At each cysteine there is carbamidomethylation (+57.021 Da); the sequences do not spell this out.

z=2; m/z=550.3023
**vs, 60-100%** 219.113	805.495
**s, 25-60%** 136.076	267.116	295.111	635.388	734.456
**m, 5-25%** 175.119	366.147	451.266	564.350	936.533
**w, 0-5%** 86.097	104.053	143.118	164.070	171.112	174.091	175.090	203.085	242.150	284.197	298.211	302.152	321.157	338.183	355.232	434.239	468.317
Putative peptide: YMAVALLYR
Posterior probability: 0.99
Modifications: none
Theoretical neutral mass: 1098.5896 Da
Explained intensity: 85%
Organism: Sordaria macrospora
Neutral mass: 1098.590 Da
Marked peaks: 86.10: immonium L/I, 104.05: immonium M, 136.08: immonium Y, 143.12: internal AV-CO, 171.11: internal AV, 175.09: internal MA-CO, 175.12: y1, 203.09: internal MA, 242.15: internal AVA, 267.12: a2, 284.20: internal VAL, 295.11: b2, 298.21: internal ALL, 302.15: internal MAV, 321.16: y2-NH3, 338.18: y2, 355.23: internal AVAL, 366.15: b3, 434.24: y3-NH3, 451.27: y3, 564.35: y4, 635.39: y5, 734.46: y6, 805.50: y7, 936.53: y8

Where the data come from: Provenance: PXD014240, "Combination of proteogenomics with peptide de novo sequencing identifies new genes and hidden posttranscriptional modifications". Organism(s): Sordaria macrospora. Sample details: strain: R19027 (wild type); genotype: wild type; genome: PRJNA391581; material: mycelium; time: 7 days; medium: BMM liquid medium; method: trypsin digestion, pH 8. Proteins were cut into peptides with trypsin.